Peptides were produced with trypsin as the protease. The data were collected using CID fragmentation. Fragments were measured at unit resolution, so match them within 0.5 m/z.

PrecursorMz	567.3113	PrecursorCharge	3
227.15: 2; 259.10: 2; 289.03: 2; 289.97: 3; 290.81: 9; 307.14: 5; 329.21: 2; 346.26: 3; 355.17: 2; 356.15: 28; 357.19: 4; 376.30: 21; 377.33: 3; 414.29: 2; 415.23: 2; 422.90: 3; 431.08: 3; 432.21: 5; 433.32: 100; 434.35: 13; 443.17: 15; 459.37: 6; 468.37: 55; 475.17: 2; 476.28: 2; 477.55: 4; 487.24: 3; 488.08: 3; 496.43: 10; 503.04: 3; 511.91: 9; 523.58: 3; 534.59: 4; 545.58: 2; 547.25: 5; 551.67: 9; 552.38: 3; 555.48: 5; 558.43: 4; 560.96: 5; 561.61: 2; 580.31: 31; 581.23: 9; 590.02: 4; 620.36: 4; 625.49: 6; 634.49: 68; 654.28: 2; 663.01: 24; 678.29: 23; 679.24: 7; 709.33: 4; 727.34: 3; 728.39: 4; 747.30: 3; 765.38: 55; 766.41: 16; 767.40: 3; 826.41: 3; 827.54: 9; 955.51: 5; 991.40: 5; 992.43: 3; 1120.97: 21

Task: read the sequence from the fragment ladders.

A precursor at m/z 567.3113 with charge 3+ means a neutral mass of 1698.912 Da.

The y ladder begins at 19.018 (water plus a proton) and is read from the C-terminus:
y1 376.30: +357.28 = K(+229.16)
y2 433.32: +57.02 = G
y3 580.31: +146.99 = F
y4 709.33: +129.02 = E
Subtracting the last y ion from MH+: 990.59 = a gap, left open

Take a proton (1.007) as the start and read the b series from the N-terminus:
b1 329.21: +328.20 = V with the terminal +229.16
b3 547.25: +218.04 = a gap that could be A + F, or A + M(+15.99), or M + S
b4 678.29: +131.04 = M
b5 765.38: +87.09 = S

b 765.38 plus y 709.33 differs from the neutral mass plus two protons by 226.22 = a gap that could be E + P, or L/I + L/I

What the steps support is [+229.1629]-V[218.04]MS[226.22]EFGK[+229.1629]; they leave the rest open.

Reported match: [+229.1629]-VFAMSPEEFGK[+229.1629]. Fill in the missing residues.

Gap 218.04 -> FA (218.106)
Gap 226.22 -> PE (226.095)
The peptide's calculated mass is 1698.906 Da.

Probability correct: 99%
Identified fragments: [(290.81, "y3^2+"), (329.21, "b1"), (355.17, "y4^2+"), (376.30, "y1"), (377.33, "y1 M+1"), (433.32, "y2"), (434.35, "y2 M+1"), (468.37, "y6^2+"), (496.43, "b7^2+"), (511.91, "y7^2+"), (547.25, "b3"), (551.67, "b8-H2O^2+"), (580.31, "y3"), (581.23, "y3 M+1"), (634.49, "b9^2+"), (663.01, "b10^2+"), (678.29, "b4"), (679.24, "b4 M+1"), (709.33, "y4"), (765.38, "b5"), (766.41, "b5 M+1")]